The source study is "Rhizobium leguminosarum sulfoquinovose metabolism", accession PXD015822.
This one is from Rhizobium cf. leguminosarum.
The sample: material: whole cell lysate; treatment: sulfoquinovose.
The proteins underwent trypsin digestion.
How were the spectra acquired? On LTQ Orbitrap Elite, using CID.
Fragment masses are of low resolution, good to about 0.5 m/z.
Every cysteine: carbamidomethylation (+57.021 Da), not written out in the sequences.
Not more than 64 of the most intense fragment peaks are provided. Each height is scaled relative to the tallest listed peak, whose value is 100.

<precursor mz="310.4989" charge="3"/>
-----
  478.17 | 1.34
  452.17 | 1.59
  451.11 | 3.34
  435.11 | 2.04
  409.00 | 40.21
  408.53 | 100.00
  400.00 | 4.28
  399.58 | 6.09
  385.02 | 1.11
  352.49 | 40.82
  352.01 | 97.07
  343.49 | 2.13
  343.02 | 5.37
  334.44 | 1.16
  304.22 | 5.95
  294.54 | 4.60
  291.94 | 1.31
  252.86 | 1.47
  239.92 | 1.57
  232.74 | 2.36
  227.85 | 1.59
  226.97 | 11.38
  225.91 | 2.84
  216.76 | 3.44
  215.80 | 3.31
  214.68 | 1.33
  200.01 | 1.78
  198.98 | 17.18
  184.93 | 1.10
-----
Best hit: LLDHFER
Reliability: 0.98
Molecular formula: C42H64N12O12
Mass error: -1.9 ppm
Backbone bonds with an ion: 5 of 6
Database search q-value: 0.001
Observed mass: 928.475 Da
Ion assignments:
- y2+, 304.22
- y3+, 451.11
- y4++, 294.54
- y5++, 352.01
- y6++, 408.53
- b2+, 226.97
- a2+, 198.98